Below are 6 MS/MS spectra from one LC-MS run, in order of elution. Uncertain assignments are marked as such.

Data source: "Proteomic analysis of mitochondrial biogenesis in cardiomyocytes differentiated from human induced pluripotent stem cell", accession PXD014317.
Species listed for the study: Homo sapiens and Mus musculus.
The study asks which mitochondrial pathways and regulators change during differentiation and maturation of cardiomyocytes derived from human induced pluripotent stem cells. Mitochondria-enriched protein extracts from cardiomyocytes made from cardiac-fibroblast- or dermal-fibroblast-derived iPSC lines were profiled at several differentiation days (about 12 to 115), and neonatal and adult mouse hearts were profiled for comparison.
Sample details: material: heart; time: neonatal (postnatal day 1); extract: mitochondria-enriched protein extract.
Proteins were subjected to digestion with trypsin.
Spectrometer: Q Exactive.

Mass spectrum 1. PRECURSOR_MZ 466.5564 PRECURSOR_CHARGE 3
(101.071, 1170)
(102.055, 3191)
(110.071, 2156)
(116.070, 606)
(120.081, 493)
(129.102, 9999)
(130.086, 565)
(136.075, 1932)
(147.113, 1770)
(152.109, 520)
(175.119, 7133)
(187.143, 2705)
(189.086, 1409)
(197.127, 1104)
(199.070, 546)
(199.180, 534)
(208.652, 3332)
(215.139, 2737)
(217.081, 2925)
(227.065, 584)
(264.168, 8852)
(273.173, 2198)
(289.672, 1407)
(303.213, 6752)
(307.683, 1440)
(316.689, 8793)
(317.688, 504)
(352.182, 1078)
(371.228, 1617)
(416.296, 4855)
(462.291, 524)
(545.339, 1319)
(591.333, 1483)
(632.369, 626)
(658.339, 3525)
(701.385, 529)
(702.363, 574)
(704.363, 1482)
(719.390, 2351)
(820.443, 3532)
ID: TQTC[Carbamidomethyl]TSSSLSPTK
How sure: strong, 90%
Modified residues: carbamidomethylation on C4
Fragment matches: 264.168: y5-H2O 2+ | 316.689: y6 2+ | 719.390: y7 | 273.173: y5 2+ | 147.113: y1 | 307.683: y6-H2O 2+ | 545.339: y5 | 101.071: imm(Q) | 632.369: y6 | 116.070: y2-NH3 2+ | 702.363: y7-NH3 | 130.086: y1-NH3 | 701.385: y7-H2O

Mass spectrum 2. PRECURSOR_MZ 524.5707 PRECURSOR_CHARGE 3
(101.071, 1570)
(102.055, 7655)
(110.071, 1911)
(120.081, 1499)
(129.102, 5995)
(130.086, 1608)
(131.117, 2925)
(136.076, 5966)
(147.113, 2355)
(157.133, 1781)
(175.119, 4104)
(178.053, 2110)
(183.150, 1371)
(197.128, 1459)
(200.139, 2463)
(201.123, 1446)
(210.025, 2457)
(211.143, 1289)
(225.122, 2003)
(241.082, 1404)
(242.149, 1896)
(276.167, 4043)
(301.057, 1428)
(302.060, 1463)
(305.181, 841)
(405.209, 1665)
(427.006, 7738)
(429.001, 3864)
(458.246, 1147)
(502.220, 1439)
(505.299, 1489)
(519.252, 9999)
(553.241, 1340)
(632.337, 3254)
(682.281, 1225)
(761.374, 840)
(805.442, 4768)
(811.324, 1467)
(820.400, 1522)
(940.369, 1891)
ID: KNM[Oxidation]YEEEINETR
How sure: very strong, 99%
Modified residues: oxidation on M3
Fragment matches: 519.252: y4 | 102.055: imm(E) | 136.076: imm(Y) | 175.119: y1 | 276.167: y2 | 632.337: y5 | 940.369: b7 | 405.209: y3 | 811.324: b6 | 502.220: y4-NH3 | 553.241: b4 | 682.281: b5 | 761.374: y6

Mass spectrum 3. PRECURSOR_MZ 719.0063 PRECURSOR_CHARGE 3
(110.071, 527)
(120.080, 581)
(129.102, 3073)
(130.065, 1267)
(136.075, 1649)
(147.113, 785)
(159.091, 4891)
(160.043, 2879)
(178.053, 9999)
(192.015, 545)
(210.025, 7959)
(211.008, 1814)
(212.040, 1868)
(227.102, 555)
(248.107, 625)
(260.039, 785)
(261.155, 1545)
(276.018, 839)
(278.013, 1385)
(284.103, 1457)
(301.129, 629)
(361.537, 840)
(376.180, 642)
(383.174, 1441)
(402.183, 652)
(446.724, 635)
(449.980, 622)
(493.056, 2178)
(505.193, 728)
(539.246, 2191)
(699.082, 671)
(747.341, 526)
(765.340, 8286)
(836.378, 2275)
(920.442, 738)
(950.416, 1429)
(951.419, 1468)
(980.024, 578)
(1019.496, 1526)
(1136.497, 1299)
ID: VSKEEM[Oxidation]TVVWNAPEYDGGK
How sure: very strong, 99%
Modified residues: oxidation on M6
Fragment matches: 765.340: y7 | 159.091: imm(W) | 129.102: y1-H2O | 836.378: y8 | 539.246: y5 | 136.075: imm(Y) | 261.155: y3 | 1019.496: b9 | 951.419: y9 iso1 | 383.174: y7 2+ | 950.416: y9 | 1136.497: y10 | 147.113: y1 | 920.442: b8 | 505.193: internal PEYD | 402.183: b7-H2O 2+ | 376.180: y4 | 301.129: internal WN | 227.102: internal PE

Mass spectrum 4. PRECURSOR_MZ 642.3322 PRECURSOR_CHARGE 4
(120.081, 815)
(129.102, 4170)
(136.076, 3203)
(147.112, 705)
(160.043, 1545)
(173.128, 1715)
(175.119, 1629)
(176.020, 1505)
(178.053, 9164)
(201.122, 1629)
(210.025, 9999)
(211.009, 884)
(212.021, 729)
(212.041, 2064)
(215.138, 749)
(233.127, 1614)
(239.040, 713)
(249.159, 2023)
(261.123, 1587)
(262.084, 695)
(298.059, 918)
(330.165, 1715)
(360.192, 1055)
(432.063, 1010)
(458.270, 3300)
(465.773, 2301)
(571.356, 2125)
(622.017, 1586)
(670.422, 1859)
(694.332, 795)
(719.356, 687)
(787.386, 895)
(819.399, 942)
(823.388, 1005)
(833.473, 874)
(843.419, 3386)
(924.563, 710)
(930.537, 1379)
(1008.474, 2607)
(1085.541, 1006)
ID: KM[Oxidation]NLGVGAYRDDNGKPYVLPSVR picked at isotope +1
How sure: strong, 90%
Modified residues: oxidation on M2
Fragment matches: 458.270: y4 | 136.076: imm(Y) | 465.773: y8 2+ | 571.356: y5 | 670.422: y6 | 175.119: y1 | 930.537: y8 | 360.192: internal PYV

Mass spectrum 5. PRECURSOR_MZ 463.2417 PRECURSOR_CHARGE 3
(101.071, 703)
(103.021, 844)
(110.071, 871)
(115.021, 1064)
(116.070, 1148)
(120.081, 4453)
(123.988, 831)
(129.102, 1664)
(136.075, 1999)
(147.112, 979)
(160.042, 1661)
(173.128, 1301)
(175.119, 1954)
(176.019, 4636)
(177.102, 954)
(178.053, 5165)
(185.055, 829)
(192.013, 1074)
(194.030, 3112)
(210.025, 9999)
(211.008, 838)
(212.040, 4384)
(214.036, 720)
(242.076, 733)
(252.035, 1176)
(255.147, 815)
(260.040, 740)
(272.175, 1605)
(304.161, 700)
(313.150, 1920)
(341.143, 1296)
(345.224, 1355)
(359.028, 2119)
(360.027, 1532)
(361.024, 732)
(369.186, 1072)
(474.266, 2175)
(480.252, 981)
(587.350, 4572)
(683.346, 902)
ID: WLPAGTGPQAFSR
How sure: strong, 90%
Modified residues: none
Fragment matches: 120.081: imm(F) | 175.119: y1 | 272.175: a2 | 480.252: y4 | 683.346: b7 | 101.071: imm(Q)

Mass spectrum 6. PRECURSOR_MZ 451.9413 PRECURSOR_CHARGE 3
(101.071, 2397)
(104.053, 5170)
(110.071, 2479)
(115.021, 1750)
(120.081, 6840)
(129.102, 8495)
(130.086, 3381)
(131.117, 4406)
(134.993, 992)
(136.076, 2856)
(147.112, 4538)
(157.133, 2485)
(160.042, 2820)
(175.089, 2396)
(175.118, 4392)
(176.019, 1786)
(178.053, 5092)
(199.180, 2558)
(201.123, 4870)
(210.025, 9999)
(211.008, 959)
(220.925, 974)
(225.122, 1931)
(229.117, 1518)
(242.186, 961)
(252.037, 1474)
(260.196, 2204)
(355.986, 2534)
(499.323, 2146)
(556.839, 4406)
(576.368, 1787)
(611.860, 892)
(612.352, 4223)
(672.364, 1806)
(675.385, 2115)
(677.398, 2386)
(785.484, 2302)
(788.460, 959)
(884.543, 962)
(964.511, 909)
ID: QLTLLIPETAVR
How sure: moderate, 65%
Other candidates: QLETILNKPGLK (very weak, 15%)
More than one peptide fits the precursor and some of the fragments.
Fragment matches (top candidate): 556.839: y10 2+ | 175.118: y1 | 101.071: a1 | 225.122: b2-NH3 | 672.364: y6